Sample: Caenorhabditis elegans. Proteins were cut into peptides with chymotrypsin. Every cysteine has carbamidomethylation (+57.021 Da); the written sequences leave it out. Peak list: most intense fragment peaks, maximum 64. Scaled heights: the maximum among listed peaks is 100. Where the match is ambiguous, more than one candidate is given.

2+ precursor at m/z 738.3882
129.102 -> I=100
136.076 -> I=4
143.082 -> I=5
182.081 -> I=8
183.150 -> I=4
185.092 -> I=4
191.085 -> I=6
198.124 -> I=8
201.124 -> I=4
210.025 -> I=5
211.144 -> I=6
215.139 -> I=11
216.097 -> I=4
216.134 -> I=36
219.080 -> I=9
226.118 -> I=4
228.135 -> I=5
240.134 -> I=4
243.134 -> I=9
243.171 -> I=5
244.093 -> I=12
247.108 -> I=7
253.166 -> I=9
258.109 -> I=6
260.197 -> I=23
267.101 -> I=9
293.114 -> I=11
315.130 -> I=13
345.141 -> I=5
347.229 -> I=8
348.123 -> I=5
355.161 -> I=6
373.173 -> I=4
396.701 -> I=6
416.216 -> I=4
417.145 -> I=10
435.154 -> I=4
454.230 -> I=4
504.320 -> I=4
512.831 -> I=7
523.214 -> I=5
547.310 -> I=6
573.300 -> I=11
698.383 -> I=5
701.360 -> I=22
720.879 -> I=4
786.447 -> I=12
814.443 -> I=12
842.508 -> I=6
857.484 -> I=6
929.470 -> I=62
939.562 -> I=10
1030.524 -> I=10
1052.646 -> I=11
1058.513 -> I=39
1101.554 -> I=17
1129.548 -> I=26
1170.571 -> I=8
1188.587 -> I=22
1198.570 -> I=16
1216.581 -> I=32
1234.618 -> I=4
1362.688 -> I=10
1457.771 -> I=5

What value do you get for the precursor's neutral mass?
Neutral mass: 1474.762 Da; formula: (m/z − 1.00728) × 2.

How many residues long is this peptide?
Residue count: 13.

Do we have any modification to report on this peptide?
No reportable modification.

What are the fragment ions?
260.197 y2, 347.229 y3, 547.310 y5, 1362.688 y12, 573.300 b5, 701.360 b6, 814.443 b7, 929.470 b8, 1058.513 b9, 1129.548 b10, 1216.581 b11, 243.171 y2-NH3, 1101.554 y10-H2O, 253.166 b2-NH3, 1198.570 b11-H2O, 786.447 a7, 1030.524 a9, 1188.587 a11, 198.124 SK-H2O internal, 216.134 SK internal, 258.109 EQ internal, 345.141 SEQ internal, 416.216 EASK internal

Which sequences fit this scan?
IRSSEQLDEASKL
Estimated confidence: very high
Next best: n/a

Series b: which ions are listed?
b5, b6, b7, b8, b9, b10 and b11.

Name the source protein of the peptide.
DNA-directed RNA polymerase III subunit RPC3 (let-611, Q8IG67), residues 480 to 492.

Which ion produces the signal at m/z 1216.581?
m/z 1216.581, ion b11, the first 11 residues (IRSSEQLDEAS), charge 1+.

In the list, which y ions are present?
y2, y3, y5 and y12.